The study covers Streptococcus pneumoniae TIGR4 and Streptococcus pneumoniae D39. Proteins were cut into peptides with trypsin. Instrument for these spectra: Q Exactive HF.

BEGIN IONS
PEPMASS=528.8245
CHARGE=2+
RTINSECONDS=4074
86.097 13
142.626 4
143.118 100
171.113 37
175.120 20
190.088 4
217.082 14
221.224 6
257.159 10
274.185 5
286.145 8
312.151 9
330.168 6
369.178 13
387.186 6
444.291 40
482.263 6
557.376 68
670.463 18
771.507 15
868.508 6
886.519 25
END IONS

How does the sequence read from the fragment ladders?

Precursor m/z 528.8245, charge 2+, neutral mass 1055.634 Da.

Series: y; read from: C-terminus; start: water plus a proton (19.018):
y1 175.120: +156.102 = R
y2 274.185: +99.065 = V
y4 444.291: +170.106 = a gap (could be A + V, or G + L/I, in either order)
y5 557.376: +113.085 = L/I
y6 670.463: +113.087 = L/I
y7 771.507: +101.044 = T
y8 886.519: +115.012 = D
Last y -> MH+ (whole peptide): 170.12 = a gap (could be A + V, or G + L/I, in either order)

Reading from the N-terminal end, the b series starts at a proton (1.007):
b2 171.113: +170.106 = a gap (could be A + V, or G + L/I, in either order)
b3 286.145: +115.032 = D
b4 387.186: +101.041 = T

Partial sequence: <gap 170.106>DTLL<gap 170.106>VR. I and L are not distinguished.

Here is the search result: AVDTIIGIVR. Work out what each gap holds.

170.106 Da is AV, whose residues add up to 170.106.
170.106 Da is GI, whose residues add up to 170.106.
The peptide's calculated mass is 1055.634 Da.

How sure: very high
Marked peaks:
| m/z | ion |
|---|---|
| 86.10 | immonium L/I |
| 143.12 | a2+ |
| 171.11 | b2+ |
| 175.12 | y1+ |
| 217.08 | internal DT |
| 257.16 | y2-NH3+ |
| 274.19 | y2+ |
| 286.15 | b3+ |
| 330.17 | internal DTI |
| 369.18 | b4-H2O+ |
| 387.19 | b4+ |
| 444.29 | y4+ |
| 482.26 | b5-H2O+ |
| 557.38 | y5+ |
| 670.46 | y6+ |
| 771.51 | y7+ |
| 886.52 | y8+ |